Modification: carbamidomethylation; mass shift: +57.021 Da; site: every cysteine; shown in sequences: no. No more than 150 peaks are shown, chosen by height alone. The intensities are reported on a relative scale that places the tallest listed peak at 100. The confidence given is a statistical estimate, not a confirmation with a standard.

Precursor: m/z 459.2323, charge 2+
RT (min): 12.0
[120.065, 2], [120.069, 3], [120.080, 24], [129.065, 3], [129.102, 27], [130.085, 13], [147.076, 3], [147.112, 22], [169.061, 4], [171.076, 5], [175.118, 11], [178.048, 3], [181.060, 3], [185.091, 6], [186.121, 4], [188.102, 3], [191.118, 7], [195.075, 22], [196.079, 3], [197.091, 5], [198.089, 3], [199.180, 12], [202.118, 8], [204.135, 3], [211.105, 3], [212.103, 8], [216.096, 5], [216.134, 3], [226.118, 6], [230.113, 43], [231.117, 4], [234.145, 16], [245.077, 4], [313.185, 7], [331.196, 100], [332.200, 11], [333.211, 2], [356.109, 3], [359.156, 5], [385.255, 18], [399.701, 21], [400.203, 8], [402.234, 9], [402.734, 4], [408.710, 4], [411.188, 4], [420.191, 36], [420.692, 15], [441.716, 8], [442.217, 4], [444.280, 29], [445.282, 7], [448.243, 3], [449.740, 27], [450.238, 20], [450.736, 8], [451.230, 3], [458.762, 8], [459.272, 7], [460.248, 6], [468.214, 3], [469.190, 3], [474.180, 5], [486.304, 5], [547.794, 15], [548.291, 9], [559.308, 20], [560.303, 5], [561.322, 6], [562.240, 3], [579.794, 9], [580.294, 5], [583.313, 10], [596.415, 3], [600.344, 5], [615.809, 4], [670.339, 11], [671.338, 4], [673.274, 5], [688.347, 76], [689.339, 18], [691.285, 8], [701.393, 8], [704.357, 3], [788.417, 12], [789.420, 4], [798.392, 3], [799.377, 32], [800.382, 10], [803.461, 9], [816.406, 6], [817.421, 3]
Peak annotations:
- y1-H2O, 129.102
- y1-NH3, 130.085
- y1, 147.112
- int. PS, 185.091
- a2, 202.118
- b2-H2O, 212.103
- y2-H2O, 216.134
- b2, 230.113
- b2 13C, 231.117
- y2, 234.145
- int. ED, 245.077
- y3-H2O, 313.185
- y3, 331.196
- y3 13C, 332.200
- b3, 359.156
- y7-H2O++, 399.701
- y7-H2O++ 13C, 400.203
- y7++, 408.710
- y4, 444.280
- y4 13C, 445.282
- b4, 474.180
- y5, 559.308
- y6-H2O, 670.339
- y6-H2O 13C, 671.338
- y6, 688.347
- y7-H2O, 798.392
- y7-NH3, 799.377
- y7-NH3 13C, 800.382
- y7, 816.406
Putative peptide: TQEDLPSK
Confidence: 99%
Formula: C38H64N10O16
Error: -0.1 ppm
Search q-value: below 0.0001
Organism: Caenorhabditis elegans
Precursor neutral mass: 916.450 Da

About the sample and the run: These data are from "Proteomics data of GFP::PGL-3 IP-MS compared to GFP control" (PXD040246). Species of origin: Caenorhabditis elegans. The sample: material: embryos; treatment: heat stress (26 °C); extract: GFP-Trap immunoprecipitation. The proteins were cleaved with trypsin. Precursors were fragmented using HCD; instrument: Orbitrap Exploris 480.